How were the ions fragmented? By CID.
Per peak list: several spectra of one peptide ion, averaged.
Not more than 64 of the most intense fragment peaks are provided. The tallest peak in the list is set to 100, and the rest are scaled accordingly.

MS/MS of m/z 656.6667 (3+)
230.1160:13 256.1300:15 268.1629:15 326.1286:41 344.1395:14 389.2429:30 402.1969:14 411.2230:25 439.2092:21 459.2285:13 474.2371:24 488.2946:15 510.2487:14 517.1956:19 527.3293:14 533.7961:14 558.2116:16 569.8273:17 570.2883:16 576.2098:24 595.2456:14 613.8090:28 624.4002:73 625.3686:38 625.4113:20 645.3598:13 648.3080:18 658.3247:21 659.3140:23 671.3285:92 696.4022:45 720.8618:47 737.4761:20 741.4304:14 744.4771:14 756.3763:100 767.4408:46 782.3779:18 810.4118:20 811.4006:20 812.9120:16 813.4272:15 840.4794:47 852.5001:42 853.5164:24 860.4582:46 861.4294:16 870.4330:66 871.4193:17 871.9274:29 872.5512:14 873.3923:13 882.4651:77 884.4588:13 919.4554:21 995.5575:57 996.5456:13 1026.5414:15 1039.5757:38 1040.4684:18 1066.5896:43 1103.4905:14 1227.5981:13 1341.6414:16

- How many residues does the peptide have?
  18 residues in total.

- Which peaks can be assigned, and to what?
  y_3: 389.2429
y_5: 625.3686
y_6: 696.4022
y_7: 767.4408
y_8: 882.4651
y_9: 995.5575
y_10: 1066.5896
y_10 2+: 533.7961
y_11 2+: 613.8090
y_12: 1341.6414
y_12 2+: 671.3285
y_13 2+: 720.8618
y_14 2+: 756.3763
y_15 2+: 812.9120
y_16 2+: 870.4330
b_3: 344.1395
y_16-H2O 2+: 861.4294
b_3-H2O: 326.1286
b_4-H2O: 439.2092
b_5-H2O: 510.2487
y_15 2+ M+1: 813.4272
y_9 M+1: 996.5456

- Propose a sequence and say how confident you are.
  EVDLAVDC[+57.0215]ALDAAHVTLR
P(correct): 99%
Other candidates: none

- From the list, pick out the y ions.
  y3, y5, y6, y7, y8, y9, y10, y11, y12, y13, y14, y15 and y16.